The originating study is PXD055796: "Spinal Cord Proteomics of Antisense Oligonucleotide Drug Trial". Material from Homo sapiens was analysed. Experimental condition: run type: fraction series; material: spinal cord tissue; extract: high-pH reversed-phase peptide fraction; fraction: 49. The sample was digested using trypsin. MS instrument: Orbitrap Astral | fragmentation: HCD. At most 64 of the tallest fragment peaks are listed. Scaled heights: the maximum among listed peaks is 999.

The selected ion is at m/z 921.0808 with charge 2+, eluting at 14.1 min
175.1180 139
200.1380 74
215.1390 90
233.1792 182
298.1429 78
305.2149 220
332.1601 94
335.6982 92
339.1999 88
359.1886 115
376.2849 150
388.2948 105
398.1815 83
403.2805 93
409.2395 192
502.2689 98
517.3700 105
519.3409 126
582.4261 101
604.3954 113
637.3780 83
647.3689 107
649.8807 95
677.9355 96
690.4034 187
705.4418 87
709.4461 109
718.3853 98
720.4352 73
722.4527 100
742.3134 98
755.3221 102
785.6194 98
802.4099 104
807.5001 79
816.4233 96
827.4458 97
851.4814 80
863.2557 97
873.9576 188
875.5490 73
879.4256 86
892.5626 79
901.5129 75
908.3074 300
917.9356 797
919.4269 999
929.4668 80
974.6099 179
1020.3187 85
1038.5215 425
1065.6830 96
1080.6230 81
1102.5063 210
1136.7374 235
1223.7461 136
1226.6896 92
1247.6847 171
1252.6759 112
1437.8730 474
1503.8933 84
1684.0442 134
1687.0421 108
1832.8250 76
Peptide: (tmtpro)-VLSTAVVGAPLLLGAR 99%
PTMs: a TMTpro tag on the N-terminus | Chemical formula: C78[13C]7H150N20[15N]2O22 | Monoisotopic mass: 1840.1471 Da | Intensity explained: 18% | Bonds covered: 8 of 15 | From protein: Uncharacterized aarF domain-containing protein kinase 5 (ADCK5, Q3MIX3) | Protein positions: 50-65 | Organism: Homo sapiens | Measured neutral mass: 1840.147 Da
Identified fragments: {"175.12": "y1", "1065.68": "y11", "1437.87": "y15", "517.37": "b2", "604.40": "b3", "705.44": "b4", "875.55": "b6", "974.61": "b7", "722.45": "y7-NH3", "376.28": "a1", "305.21": "whole tag"}